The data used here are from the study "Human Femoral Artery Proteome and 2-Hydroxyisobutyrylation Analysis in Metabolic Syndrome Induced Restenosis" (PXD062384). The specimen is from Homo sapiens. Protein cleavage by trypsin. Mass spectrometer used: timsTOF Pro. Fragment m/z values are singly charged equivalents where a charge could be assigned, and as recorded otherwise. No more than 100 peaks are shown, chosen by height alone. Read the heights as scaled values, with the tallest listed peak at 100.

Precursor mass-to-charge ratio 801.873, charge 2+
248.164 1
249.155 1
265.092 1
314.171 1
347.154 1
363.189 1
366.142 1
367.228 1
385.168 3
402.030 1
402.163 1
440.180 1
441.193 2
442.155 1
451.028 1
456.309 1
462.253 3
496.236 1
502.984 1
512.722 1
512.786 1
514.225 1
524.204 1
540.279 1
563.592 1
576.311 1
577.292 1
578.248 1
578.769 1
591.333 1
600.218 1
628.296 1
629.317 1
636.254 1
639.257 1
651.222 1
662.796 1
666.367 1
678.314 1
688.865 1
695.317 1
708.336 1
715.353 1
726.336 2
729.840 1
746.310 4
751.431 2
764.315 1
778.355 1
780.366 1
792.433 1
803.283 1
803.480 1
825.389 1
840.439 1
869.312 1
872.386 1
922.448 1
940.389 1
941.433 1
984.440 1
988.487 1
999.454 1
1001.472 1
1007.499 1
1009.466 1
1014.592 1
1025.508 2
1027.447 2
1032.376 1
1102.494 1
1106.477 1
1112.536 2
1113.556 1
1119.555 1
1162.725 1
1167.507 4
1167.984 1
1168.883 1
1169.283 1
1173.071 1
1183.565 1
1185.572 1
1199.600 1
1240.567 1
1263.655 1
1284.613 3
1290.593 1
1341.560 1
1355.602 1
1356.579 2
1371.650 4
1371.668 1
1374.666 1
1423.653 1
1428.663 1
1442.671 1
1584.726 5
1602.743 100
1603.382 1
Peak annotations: none
Interpretation: unidentified